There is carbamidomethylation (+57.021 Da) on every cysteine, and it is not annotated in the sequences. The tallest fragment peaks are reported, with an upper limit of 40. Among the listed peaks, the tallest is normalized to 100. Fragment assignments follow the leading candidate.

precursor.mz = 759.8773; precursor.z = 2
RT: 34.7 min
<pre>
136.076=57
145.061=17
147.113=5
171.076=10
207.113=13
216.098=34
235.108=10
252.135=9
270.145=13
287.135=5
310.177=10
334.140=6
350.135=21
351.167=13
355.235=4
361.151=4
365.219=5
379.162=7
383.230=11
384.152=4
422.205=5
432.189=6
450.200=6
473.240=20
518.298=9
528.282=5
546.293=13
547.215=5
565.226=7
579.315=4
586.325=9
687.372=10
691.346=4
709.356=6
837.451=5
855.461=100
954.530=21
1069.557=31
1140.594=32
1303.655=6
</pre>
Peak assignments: 136.08 = Imm-Y | 145.06 = b2 | 147.11 = y1 | 207.11 = internal-AY-CO | 216.10 = b3 | 235.11 = internal-AY | 252.14 = internal-PAT-H2O | 270.15 = internal-PAT | 310.18 = y2 | 350.14 = internal-YAD | 351.17 = a4 | 361.15 = b4-H2O | 379.16 = b4 | 383.23 = internal-PATL | 422.21 = a5 | 432.19 = b5-H2O | 450.20 = b5 | 473.24 = y3 | 546.29 = internal-PATLY | 547.22 = b6-H2O | 565.23 = b6 | 586.33 = y4 | 687.37 = y5 | 709.36 = internal-PATLYY | 837.45 = y7-H2O | 855.46 = y7 | 954.53 = y8 | 1069.56 = y9 | 1140.59 = y10 | 1303.66 = y11
Candidate: SGAYADVPATLYYK
Assignment confidence: firm
Modifications: none | Precursor error: -0.1 ppm | Share of listed intensity explained: 90% | Bonds covered: 11 of 13 | Protein: RagB/SusD domain protein (Fjoh_0184, A5FNK0) | Location: 514-527 | Organism: Flavobacterium johnsoniae | Precursor neutral mass: 1517.740 Da | Residues whose order the peaks leave open: S1-G2, P8-A9

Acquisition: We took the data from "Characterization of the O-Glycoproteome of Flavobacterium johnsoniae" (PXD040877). The origin of the sample is Flavobacterium johnsoniae UW101. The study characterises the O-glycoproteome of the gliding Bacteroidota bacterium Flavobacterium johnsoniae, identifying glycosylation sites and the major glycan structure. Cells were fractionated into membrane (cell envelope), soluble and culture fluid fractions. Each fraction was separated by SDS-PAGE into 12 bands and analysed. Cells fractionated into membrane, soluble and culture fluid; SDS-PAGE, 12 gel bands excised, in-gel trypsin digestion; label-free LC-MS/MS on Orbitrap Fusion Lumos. Recorded for this sample: strain: UW101; extract: SDS-PAGE gel bands, trypsin digest. The peptides result from digestion with trypsin. MS/MS acquired on Orbitrap Fusion Lumos.